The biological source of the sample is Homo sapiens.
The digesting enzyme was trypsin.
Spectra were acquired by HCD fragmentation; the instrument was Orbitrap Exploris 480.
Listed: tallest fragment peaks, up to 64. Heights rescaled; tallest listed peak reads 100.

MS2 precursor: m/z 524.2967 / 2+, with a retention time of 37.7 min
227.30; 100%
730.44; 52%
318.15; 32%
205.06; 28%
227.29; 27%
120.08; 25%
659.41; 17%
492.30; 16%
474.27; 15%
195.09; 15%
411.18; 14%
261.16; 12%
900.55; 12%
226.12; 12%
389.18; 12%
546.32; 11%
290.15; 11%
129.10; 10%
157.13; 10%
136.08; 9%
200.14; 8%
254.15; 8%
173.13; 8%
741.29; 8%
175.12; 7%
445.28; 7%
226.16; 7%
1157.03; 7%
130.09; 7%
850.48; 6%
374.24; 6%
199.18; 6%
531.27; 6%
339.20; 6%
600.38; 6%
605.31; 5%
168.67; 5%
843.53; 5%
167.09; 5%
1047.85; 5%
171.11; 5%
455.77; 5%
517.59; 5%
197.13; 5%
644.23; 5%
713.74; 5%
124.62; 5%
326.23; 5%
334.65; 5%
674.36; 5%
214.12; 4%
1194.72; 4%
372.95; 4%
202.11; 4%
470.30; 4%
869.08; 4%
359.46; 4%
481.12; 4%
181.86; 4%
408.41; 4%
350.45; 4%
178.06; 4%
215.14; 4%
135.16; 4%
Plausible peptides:
  M(+15.99)GLALTALNK (0.99)
PTMs: oxidation on M1; Calculated mass: 1046.5794 Da; Cleavages seen: 8 of 9; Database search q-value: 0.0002; From protein: Small glutamine-rich tetratricopeptide repeat-containing protein beta (SGTB, Q96EQ0); Organism: Homo sapiens; Measured neutral mass: 1046.579 Da; Stretches of unproven order: N9-K10
Explained peaks:
227.30; 100% (unknown)
730.44; 52% (y7)
318.15; 32% (b3)
205.06; 28% (b2)
227.29; 27% (unknown)
120.08; 25% (unknown)
659.41; 17% (y6)
492.30; 16% (parent-CH4SO++)
474.27; 15% (unknown)
195.09; 15% (unknown)
411.18; 14% (unknown)
261.16; 12% (y2)
900.55; 12% (y9)
226.12; 12% (unknown)
389.18; 12% (b4)
546.32; 11% (y5)
290.15; 11% (a3)
129.10; 10% (y1-H2O)
157.13; 10% (unknown)
136.08; 9% (unknown)
200.14; 8% (unknown)
254.15; 8% (b3-CH4SO)
173.13; 8% (unknown)
741.29; 8% (unknown)
175.12; 7% (unknown)
445.28; 7% (y4)
226.16; 7% (unknown)
1157.03; 7% (unknown)
130.09; 7% (y1-NH3)
850.48; 6% (unknown)
374.24; 6% (y3)
199.18; 6% (unknown)
531.27; 6% (unknown)
339.20; 6% (unknown)
600.38; 6% (unknown)
605.31; 5% (unknown)
168.67; 5% (unknown)
843.53; 5% (y8)
167.09; 5% (unknown)
1047.85; 5% (unknown)
171.11; 5% (unknown)
455.77; 5% (unknown)
517.59; 5% (unknown)
197.13; 5% (unknown)
644.23; 5% (unknown)
713.74; 5% (unknown)
124.62; 5% (unknown)
326.23; 5% (unknown)
334.65; 5% (unknown)
674.36; 5% (b7)
214.12; 4% (unknown)
1194.72; 4% (unknown)
372.95; 4% (unknown)
202.11; 4% (unknown)
470.30; 4% (unknown)
869.08; 4% (unknown)
359.46; 4% (unknown)
481.12; 4% (unknown)
181.86; 4% (unknown)
408.41; 4% (unknown)
350.45; 4% (unknown)
178.06; 4% (unknown)
215.14; 4% (unknown)
135.16; 4% (unknown)